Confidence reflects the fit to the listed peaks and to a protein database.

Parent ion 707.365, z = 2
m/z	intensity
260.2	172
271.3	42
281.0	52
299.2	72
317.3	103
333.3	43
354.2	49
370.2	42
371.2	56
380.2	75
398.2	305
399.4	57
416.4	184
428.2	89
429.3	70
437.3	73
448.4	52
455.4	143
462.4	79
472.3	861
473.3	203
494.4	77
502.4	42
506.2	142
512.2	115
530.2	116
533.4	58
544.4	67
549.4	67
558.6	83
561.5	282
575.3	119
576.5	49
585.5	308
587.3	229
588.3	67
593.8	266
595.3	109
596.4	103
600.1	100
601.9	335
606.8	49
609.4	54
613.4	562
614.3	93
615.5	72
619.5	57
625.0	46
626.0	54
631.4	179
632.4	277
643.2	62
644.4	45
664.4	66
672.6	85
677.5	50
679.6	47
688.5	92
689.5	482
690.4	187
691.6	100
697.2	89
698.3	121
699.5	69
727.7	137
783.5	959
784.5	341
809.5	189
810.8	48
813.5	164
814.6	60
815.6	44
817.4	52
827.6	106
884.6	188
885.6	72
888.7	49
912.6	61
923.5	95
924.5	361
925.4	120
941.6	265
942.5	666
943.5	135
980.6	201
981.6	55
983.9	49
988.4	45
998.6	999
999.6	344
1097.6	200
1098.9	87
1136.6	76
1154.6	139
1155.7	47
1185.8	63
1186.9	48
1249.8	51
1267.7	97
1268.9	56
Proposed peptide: TGGTVGGTPVDPDIK (0.99)
Theoretical neutral mass: 1412.7147 Da; Cleavages seen: 10 of 14; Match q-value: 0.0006; Cleavage: one end was not made by the enzyme; Residues whose order the peaks leave open: T1-G3, P9-V10, P12-D13
Annotated peaks: 260.2 [y2] | 472.3 [y4] | 587.3 [y5] | 783.5 [y7] | 884.6 [y8] | 941.6 [y9] | 998.6 [y10] | 1097.6 [y11] | 549.4 [y11²⁺] | 600.1 [y12²⁺] | 317.3 [b4] | 416.4 [b5] | 473.3 [b6] | 530.2 [b7] | 631.4 [b8] | 827.6 [b10] | 942.5 [b11] | 1154.6 [b13] | 1267.7 [b14] | 923.5 [y9-H2O] | 980.6 [y10-H2O] | 299.2 [b4-H2O] | 398.2 [b5-H2O] | 512.2 [b7-H2O] | 613.4 [b8-H2O] | 809.5 [b10-H2O] | 1136.6 [b13-H2O] | 1249.8 [b14-H2O] | 455.4 [y4-NH3 or b6-H2O] | 924.5 [b11-H2O or y9-NH3] | 399.4 [b5-H2O+i] | 588.3 [y5+i] | 614.3 [b8-H2O+i] | 784.5 [y7+i] | 885.6 [y8+i] | 943.5 [b11+i] | 999.6 [y10+i] | 1155.7 [b13+i] | 1268.9 [b14+i]

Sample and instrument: Sample origin: Myxococcus xanthus DK 1622. Conditions of this sample: strain: DK1622; material: colony cells from interaction zone; medium: CTT agar (1.5%); pairing: wild type with wild type (non-boundary); genotype: wild type. The protein sample was treated with trypsin for digestion. Acquired on LTQ Orbitrap Velos with CID. Low-resolution MS/MS; allow 0.5 m/z on fragment masses.